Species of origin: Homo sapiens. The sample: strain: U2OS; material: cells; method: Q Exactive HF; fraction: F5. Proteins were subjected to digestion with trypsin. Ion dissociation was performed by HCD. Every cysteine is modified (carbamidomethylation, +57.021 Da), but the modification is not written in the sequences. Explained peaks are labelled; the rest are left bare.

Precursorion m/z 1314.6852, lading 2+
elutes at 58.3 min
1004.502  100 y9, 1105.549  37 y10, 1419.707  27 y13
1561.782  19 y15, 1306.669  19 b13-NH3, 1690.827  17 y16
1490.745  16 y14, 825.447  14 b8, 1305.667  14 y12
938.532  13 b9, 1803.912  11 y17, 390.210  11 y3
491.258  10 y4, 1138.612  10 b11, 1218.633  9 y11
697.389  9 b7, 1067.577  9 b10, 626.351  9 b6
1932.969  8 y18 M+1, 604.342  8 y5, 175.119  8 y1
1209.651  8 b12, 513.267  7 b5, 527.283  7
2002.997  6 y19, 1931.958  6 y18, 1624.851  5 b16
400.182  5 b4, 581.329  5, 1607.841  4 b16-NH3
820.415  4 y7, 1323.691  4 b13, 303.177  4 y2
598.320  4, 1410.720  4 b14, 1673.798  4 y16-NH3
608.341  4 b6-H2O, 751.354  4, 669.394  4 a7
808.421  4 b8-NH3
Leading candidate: VGQDLLAQLEAANSLTPSSELTSQR
Confidence in the match: 99%
Modifications: none
Error: +5.9 ppm
Explained intensity: 96%
Bond coverage: 19 of 24